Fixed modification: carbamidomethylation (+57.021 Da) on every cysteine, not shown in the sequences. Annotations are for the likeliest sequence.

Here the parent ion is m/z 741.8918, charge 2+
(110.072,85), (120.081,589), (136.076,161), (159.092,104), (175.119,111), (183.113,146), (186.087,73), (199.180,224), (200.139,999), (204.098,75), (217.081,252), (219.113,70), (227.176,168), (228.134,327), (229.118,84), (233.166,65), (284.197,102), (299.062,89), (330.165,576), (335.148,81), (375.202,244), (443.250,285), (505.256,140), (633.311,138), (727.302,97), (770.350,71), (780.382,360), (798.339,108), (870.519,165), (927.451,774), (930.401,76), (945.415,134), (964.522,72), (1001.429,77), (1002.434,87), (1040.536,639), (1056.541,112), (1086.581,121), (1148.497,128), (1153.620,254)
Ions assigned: immonium F (120.081); y1 (175.119); internal-II-CO (199.180); b2 (217.081); internal-II (227.176); internal-DI (229.118); b3 (330.165); y2 (335.148); b4 (443.250); y4 (505.256); y5 (633.311); y6 (780.382); y7 (927.451); y8 (1040.536); y9 (1153.620)
Assignment: TDIIIFFQAVCR
Reliability: 0.99
Alternative assignments: none found
PTMs: only the fixed ones; Precursor error: -0.7 ppm; Protein: Myosin-10 (MYH10, P35580); Precursor neutral mass: 1481.769 Da; Residues the ladder does not order: T1-D2, A9-V10

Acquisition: The sample was obtained from Homo sapiens. Recorded for this sample: run type: fraction series; strain: Hep3B; material: cells; health: hepatocellular carcinoma; method: Q Exactive, data-dependent LC-MS/MS; fraction: fraction 19. MS2 fragmentation method: HCD.